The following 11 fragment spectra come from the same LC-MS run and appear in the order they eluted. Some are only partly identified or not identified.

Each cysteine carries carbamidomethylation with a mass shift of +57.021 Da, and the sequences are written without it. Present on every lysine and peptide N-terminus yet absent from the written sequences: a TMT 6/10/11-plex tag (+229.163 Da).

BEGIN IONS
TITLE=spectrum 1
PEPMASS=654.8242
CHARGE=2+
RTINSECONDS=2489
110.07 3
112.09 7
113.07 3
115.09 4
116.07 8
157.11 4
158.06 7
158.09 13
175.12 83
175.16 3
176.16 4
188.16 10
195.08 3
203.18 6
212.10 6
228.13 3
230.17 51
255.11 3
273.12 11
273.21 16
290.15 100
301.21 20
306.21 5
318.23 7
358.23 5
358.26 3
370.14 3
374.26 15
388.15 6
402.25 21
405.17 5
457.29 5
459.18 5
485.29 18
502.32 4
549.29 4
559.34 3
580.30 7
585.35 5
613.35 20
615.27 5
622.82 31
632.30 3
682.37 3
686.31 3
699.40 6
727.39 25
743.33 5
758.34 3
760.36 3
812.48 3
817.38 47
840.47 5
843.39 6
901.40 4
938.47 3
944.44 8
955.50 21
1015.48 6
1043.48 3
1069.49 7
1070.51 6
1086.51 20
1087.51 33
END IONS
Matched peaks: R-NH3 immonium = 112.09, y1-H2O = 157.11, y1-NH3 = 158.09, y1 = 175.12, int. NL = 228.13, whole tag = 230.17, y2-NH3 = 273.12, a1 = 273.21, y2 = 290.15, b1 = 301.21, a2 = 374.26, y3-NH3 = 388.15, b2 = 402.25, y3 = 405.17, b3-CH4SO = 485.29, b3 = 549.29, b4-CH4SO = 613.35, y5-NH3 = 615.27, p-CH4SO(2+) = 622.82, y5 = 632.30, b5-CH4SO = 727.39, y6-NH3 = 743.33, y6 = 760.36, b6-CH4SO = 840.47, y7-CH4SO = 843.39, y8-CH4SO = 944.44, b7-CH4SO = 955.50
Peptide candidates:
* ATM(+15.99)QNLN(+0.98)DR (99%)
PTMs: oxidation on M3 and deamidation on N7
Stretches of unproven order: N5-L6

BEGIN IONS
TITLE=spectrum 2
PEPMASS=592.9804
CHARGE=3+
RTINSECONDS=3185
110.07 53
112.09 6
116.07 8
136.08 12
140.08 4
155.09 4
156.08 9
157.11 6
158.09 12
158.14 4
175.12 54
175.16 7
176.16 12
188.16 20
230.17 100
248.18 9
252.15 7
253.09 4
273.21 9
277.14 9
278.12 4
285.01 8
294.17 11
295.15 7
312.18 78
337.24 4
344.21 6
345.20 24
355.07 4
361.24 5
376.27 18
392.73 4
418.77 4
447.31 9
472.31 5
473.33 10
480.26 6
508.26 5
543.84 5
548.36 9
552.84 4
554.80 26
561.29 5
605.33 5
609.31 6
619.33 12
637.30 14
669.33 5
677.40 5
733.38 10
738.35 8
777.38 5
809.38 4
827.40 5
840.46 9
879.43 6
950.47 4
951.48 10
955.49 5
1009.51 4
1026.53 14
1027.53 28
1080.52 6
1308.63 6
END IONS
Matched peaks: H immonium = 110.07, R-NH3 immonium = 112.09, Y immonium = 136.08, y1-H2O = 157.11, y1-NH3 = 158.09, y1 = 175.12, whole tag = 230.17, y2-H2O = 294.17, y2-NH3 = 295.15, y2 = 312.18, b1 = 344.21, b5(2+) = 554.80, b6(2+) = 619.33, y5 = 669.33, b8(2+) = 733.38
Peptide candidates:
* NKYEDEIN(+0.98)HR (99%)
PTMs: deamidation on N8
Taxon: Homo sapiens
Stretches of unproven order: K2-D5, I7-N8

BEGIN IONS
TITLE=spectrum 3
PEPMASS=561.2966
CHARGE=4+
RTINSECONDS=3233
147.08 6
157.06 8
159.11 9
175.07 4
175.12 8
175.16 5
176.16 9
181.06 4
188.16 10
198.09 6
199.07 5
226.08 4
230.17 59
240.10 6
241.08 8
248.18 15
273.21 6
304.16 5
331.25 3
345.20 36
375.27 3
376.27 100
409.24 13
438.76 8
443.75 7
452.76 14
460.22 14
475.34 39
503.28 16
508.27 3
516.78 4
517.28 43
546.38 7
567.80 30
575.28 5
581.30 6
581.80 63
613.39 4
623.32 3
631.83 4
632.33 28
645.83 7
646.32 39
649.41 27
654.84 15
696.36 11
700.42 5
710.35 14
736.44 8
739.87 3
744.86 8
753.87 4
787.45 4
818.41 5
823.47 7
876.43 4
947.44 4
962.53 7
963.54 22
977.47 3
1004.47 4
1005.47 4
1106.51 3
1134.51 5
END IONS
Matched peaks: int. SS-CO = 147.08, int. SS-H2O = 157.06, int. SS = 175.07, whole tag = 230.17, b1 = 345.20, y1 = 376.27, b3(2+) = 409.24, b4-H2O(2+) = 443.75, b4(2+) = 452.76, b2 = 460.22, y2 = 475.34, b5-H2O(2+) = 508.27, b5(2+) = 517.28, b6(2+) = 581.80, b7(2+) = 646.32, y4 = 649.41, b8(2+) = 710.35, y5 = 736.44, b9-H2O(2+) = 744.86, b9(2+) = 753.87, y6 = 823.47
Peptide candidates:
* N(+0.98)DKSEEEQSSSSVK (99%)
PTMs: deamidation on N1
Taxon: Homo sapiens
Stretches of unproven order: none

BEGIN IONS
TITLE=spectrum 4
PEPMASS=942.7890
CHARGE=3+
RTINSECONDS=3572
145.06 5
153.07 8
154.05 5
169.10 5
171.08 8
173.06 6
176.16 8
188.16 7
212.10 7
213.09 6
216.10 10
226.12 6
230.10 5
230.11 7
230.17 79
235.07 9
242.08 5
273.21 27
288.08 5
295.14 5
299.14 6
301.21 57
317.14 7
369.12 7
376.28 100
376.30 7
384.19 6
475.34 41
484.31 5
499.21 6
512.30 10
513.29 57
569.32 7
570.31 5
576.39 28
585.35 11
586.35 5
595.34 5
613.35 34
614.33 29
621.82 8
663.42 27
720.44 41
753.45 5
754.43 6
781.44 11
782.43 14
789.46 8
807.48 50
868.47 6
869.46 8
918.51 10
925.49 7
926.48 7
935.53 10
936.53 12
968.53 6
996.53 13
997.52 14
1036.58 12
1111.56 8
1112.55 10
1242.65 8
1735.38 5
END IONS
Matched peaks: int. SG = 145.06, int. PA = 169.10, int. N(+0.98)G = 173.06, int. PN = 212.10, int. NT = 216.10, int. QT = 230.11, whole tag = 230.17, int. SM(+15.99) = 235.07, a1 = 273.21, int. N(+0.98)GD = 288.08, int. SQT-H2O = 299.14, b1 = 301.21, int. SQT = 317.14, y1 = 376.28, int. NTPA = 384.19, y2 = 475.34, a3 = 484.31, int. PASGAN(+0.98) = 499.21, b3 = 512.30, y3 = 576.39, a4 = 585.35, b4-H2O = 595.34, b4 = 613.35, y4 = 663.42, y5 = 720.44, a6 = 753.45, b6 = 781.44, y6-H2O = 789.46, y6 = 807.48, b7 = 868.47, y7-NH3 = 918.51, b8 = 925.49, y7 = 935.53, a9 = 968.53, b9 = 996.53, y8 = 1036.58, b10 = 1111.56
Peptide candidates:
* APNTPASGAN(+0.98)GDGSM(+15.99)SQTQSGSTVK at M+1 (45%)
* APNTPASGAN(+0.98)GDGSM(+15.99)SQ(+0.98)TQSGSTVK (20%)
* APN(+0.98)TPASGAN(+0.98)GDGSM(+15.99)SQTQSGSTVK (5%)

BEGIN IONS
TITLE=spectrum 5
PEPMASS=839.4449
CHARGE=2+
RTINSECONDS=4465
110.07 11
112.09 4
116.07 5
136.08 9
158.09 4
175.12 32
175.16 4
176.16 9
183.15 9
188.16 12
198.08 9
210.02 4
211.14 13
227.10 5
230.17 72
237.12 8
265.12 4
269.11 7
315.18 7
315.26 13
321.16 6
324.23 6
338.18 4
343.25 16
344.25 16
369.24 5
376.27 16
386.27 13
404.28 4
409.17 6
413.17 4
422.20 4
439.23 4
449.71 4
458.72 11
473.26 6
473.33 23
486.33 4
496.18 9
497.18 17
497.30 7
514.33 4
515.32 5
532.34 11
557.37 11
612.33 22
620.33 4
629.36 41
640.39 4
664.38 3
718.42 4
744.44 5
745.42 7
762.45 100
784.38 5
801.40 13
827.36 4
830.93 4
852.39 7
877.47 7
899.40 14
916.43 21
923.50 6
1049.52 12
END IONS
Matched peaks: R-NH3 immonium = 112.09, Y immonium = 136.08, y1-NH3 = 158.09, y1 = 175.12, int. PL-CO = 183.15, int. PL = 211.14, whole tag = 230.17, int. TY-CO = 237.12, int. TY = 265.12, y2-NH3 = 321.16, int. PLL = 324.23, y2 = 338.18, b1 = 386.27, y3-NH3 = 422.20, y3 = 439.23, b6-H2O(2+) = 449.71, b6(2+) = 458.72, a2 = 486.33, b2-NH3 = 497.30, b2 = 514.33, b3-NH3 = 612.33, b9(2+) = 620.33, b3 = 629.36, y6-H2O = 744.44, y6-NH3 = 745.42, y6 = 762.45, b5-NH3 = 784.38, b5 = 801.40, p-NH3(2+) = 830.93, y7 = 877.47, b6-NH3 = 899.40, b6 = 916.43, y9 = 1049.52
Peptide candidates:
* RQN(+0.98)GDDPLLTYR (99%)
PTMs: deamidation on N3
Taxon: Homo sapiens
Stretches of unproven order: G4-D5, P7-L9

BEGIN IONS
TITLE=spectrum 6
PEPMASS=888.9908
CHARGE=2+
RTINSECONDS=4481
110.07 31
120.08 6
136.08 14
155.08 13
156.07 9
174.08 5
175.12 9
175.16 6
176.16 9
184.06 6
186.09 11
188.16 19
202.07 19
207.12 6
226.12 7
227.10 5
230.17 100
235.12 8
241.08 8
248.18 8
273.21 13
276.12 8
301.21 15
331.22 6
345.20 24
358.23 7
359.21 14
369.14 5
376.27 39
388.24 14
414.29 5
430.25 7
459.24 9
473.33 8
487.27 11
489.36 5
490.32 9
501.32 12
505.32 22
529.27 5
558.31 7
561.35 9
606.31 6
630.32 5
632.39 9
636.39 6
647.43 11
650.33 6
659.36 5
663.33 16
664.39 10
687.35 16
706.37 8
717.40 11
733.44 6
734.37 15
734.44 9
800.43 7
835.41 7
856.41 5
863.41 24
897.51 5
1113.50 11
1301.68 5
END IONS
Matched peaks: whole tag = 230.17, a1 = 331.22, b1 = 359.21, y1 = 376.27, b2 = 430.25, y2 = 489.36, b3 = 558.31, y4 = 647.43, a4 = 659.36, b4 = 687.35, b5 = 800.43
Peptide candidates:
* EAQELSQN(+0.98)SAIK (75%)
* EAQELSQ(+0.98)NSAIK (15%)
Taxon: Homo sapiens

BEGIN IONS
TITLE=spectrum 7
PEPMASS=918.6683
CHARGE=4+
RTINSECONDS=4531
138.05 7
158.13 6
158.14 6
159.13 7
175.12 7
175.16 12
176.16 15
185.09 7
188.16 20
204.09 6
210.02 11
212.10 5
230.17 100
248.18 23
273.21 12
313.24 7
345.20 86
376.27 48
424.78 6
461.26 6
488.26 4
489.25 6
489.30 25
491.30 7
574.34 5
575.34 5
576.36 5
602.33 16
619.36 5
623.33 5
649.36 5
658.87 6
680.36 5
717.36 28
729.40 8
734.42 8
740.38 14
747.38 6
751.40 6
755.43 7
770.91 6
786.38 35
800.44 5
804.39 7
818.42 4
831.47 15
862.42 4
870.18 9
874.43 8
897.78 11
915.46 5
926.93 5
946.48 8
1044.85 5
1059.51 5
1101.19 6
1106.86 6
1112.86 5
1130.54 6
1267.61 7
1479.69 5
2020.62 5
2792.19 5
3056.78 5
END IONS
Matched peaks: whole tag = 230.17, b1 = 345.20, y1 = 376.27, y3(2+) = 424.78, a3 = 461.26, b3 = 489.25, y4(2+) = 489.30, y2 = 491.30, a4 = 574.34, b4 = 602.33, b9-H3PO4(2+) = 649.36, b5 = 717.36, y8(2+) = 740.38, b11-H3PO4(2+) = 770.91, b6-H3PO4 = 786.38, y10(2+) = 862.42, y11(2+) = 926.93
Peptide candidates:
* N(+0.98)GSLDS(+79.97)PGKQDT(+79.97)EEDEEEDEKDK (85%)
PTMs: deamidation on N1, phosphorylation on S6 and phosphorylation on T12
Taxon: Homo sapiens
Stretches of unproven order: G2-S3, S6-T12, E14-D15, E16-D19

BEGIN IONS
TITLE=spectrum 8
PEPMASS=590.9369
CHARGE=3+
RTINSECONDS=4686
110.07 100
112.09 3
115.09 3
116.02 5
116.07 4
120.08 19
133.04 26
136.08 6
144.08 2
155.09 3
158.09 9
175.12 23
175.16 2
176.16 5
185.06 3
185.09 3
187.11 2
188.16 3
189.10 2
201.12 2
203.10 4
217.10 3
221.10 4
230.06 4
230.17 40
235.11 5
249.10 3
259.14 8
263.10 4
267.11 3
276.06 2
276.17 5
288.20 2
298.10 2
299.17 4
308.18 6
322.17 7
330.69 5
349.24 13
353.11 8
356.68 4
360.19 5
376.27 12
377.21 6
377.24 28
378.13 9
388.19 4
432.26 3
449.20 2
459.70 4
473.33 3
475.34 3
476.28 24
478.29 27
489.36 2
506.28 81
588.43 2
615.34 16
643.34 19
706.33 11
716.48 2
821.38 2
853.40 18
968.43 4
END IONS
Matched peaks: H immonium = 110.07, R-NH3 immonium = 112.09, F immonium = 120.08, C(cam) immonium = 133.04, y1-NH3 = 158.09, y1 = 175.12, int. TT-H2O = 185.09, int. VT = 201.12, int. TT = 203.10, whole tag = 230.17, int. N(+0.98)F-CO = 235.11, int. EH-H2O = 249.10, y2-NH3 = 259.14, int. N(+0.98)F = 263.10, int. EH = 267.11, int. CN(+0.98) = 276.06, y2 = 276.17, int. HC = 298.10, b3(2+) = 322.17, a1 = 349.24, y3-NH3 = 360.19, y3 = 377.21, b1 = 377.24, int. N(+0.98)FN(+0.98) = 378.13, b5(2+) = 459.70, y4 = 476.28, a2 = 478.29, b2 = 506.28, a3 = 615.34, b3 = 643.34, y6 = 706.33, y7 = 853.40, y8 = 968.43
Peptide candidates:
* FEHCN(+0.98)FN(+0.98)DVTTR (99%)
PTMs: deamidation on N5 and deamidation on N7
Taxon: Homo sapiens
Stretches of unproven order: N7-D8

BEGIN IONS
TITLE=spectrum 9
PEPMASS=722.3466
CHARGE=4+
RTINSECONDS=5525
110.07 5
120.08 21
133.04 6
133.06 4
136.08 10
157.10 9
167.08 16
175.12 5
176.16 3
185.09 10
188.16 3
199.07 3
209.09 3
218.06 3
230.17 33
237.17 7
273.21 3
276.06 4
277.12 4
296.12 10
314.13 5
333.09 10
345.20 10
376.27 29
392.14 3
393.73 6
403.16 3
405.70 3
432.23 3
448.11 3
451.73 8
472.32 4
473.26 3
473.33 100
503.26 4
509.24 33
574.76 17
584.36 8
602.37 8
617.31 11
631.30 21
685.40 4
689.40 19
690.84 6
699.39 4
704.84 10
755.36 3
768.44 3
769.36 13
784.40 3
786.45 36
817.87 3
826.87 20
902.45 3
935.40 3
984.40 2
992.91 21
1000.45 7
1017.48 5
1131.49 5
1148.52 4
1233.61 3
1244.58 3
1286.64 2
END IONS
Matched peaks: F immonium = 120.08, C(cam) immonium = 133.04, int. CG = 218.06, whole tag = 230.17, y2(2+) = 237.17, int. DC = 276.06, int. FE = 277.12, int. SEP-H2O = 296.12, int. SEP = 314.13, int. DCG = 333.09, b1 = 345.20, y1 = 376.27, int. FED = 392.14, b2 = 432.23, int. DCGD = 448.11, b6(2+) = 451.73, y2 = 473.33, b3 = 503.26, b7(2+) = 509.24, b8(2+) = 574.76, y3-H2O = 584.36, y3 = 602.37, y9(2+) = 617.31, b9(2+) = 631.30, y4 = 689.40, b10(2+) = 704.84, b11(2+) = 769.36, b12-H2O(2+) = 817.87, b12(2+) = 826.87, b6 = 902.45, b14(2+) = 935.40, b15-NH3(2+) = 984.40, b15(2+) = 992.91, b7-NH3 = 1000.45, b7 = 1017.48, b8-NH3 = 1131.49, b8 = 1148.52, b9-NH3 = 1244.58
Peptide candidates:
* DSAQRDDMIFEDCGDVP(+15.99)SEPK at M+1 (90%)
PTMs: oxidation on P17
Taxon: Homo sapiens
Stretches of unproven order: Q4-D6, C13-G14, V16-P17

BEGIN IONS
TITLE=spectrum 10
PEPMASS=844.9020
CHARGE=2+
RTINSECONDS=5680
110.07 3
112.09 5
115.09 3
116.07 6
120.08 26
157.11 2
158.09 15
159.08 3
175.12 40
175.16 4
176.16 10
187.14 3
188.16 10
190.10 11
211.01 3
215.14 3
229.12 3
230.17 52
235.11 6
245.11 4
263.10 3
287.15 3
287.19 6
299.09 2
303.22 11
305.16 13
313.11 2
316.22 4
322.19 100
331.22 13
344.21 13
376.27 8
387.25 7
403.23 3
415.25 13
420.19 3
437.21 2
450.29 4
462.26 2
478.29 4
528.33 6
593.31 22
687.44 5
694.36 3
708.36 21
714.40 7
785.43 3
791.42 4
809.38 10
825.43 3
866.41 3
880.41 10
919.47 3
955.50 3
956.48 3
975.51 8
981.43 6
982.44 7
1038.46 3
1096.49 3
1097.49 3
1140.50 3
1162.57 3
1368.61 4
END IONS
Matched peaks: R-NH3 immonium = 112.09, F immonium = 120.08, y1-H2O = 157.11, y1-NH3 = 158.09, int. GT = 159.08, y1 = 175.12, int. TI-CO = 187.14, int. TI = 215.14, int. ID = 229.12, whole tag = 230.17, int. FD-CO = 235.11, int. FD = 263.10, a1 = 303.22, y2-NH3 = 305.16, y2 = 322.19, b1 = 331.22, y3-NH3 = 420.19, y3 = 437.21, a2 = 450.29, b2 = 478.29, b3 = 593.31, b4 = 694.36, y6 = 708.36, b5 = 809.38, b6 = 866.41, y8 = 880.41, b7 = 981.43, b8 = 1038.46, y10 = 1096.49, y10 M+1 = 1097.49
Peptide candidates:
* TFDTN(+0.98)GDGTIDFR (99%)
PTMs: deamidation on N5
Taxon: Homo sapiens
Stretches of unproven order: T9-I10

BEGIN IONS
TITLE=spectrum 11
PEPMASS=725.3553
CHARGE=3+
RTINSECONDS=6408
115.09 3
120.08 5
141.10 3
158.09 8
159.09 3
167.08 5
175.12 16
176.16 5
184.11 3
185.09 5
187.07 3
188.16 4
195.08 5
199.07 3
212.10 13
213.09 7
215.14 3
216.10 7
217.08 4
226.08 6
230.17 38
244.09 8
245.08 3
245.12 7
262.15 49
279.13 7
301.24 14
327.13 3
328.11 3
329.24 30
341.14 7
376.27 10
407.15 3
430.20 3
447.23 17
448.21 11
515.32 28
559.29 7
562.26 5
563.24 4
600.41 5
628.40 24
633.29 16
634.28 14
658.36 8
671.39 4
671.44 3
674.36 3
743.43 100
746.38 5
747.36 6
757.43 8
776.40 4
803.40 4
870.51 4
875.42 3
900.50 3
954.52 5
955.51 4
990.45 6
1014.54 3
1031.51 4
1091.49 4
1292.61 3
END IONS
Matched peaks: y1-NH3 = 158.09, W immonium = 159.09, y1 = 175.12, int. PN-CO = 184.11, int. DP-CO = 185.09, int. AN(+0.98) = 187.07, int. TN(+0.98)-H2O = 199.07, int. PN = 212.10, int. DP = 213.09, y4-NH3(2+) = 216.10, int. TN(+0.98) = 217.08, int. NE-H2O = 226.08, whole tag = 230.17, int. NE = 244.09, int. N(+0.98)E = 245.08, y2-NH3 = 245.12, y2 = 262.15, a1 = 301.24, int. DPN = 327.13, b1 = 329.24, int. PNE = 341.14, y4-H2O = 430.20, y4 = 448.21, b2 = 515.32, y5 = 562.26, a3 = 600.41, b3 = 628.40, y6 = 633.29, b4 = 743.43, y7 = 746.38, y8 = 875.42, b6 = 954.52, y9 = 990.45, y10 = 1091.49
Peptide candidates:
* VWLDPNETN(+0.98)EIANAN(+0.98)SR (55%)
* VWLDPNETN(+0.98)EIAN(+0.98)ANSR (40%)
Taxon: Homo sapiens

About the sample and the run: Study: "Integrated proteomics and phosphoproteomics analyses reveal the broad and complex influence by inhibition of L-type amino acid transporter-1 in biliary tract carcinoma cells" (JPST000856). Sample species: Homo sapiens. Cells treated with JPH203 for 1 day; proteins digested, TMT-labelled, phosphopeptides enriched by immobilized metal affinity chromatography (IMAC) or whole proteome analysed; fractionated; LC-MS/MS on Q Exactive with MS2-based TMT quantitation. Experimental condition: strain: KKU-213; material: biliary tract cancer cells; extract: whole proteome. The proteins were cleaved with trypsin. Recorded on Q Exactive.